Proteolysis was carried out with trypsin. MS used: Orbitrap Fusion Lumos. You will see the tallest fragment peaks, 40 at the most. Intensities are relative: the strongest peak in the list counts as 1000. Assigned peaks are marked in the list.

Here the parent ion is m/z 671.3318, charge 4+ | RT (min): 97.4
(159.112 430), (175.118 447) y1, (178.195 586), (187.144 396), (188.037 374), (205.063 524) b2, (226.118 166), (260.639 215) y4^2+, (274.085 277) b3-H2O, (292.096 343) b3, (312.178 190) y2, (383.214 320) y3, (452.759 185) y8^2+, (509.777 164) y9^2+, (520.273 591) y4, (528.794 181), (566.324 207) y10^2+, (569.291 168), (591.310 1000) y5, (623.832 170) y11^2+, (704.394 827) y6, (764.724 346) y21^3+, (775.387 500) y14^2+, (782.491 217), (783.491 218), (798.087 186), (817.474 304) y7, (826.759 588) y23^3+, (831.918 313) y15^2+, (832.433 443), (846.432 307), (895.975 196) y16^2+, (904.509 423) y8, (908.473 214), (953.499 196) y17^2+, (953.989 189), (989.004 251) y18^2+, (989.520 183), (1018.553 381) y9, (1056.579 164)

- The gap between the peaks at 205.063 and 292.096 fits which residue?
  With a residue mass of 87.032, serine (S) matches the gap of 87.033.

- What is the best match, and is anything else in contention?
  GM[+15.9949]SVSDLADKLSTDDLNSLIAHAHR, high, 99%

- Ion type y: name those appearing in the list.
  y1, y2, y3, y4, y5, y6, y7, y8, y9, y10, y11, y14, y15, y16, y17, y18, y21 and y23.

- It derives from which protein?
  MICOS complex subunit MIC60 (IMMT, Q16891), residues 386 to 410.

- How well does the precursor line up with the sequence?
  Theory gives m/z 671.3342; the error is then -3.6 ppm.

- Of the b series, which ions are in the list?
  b2 and b3.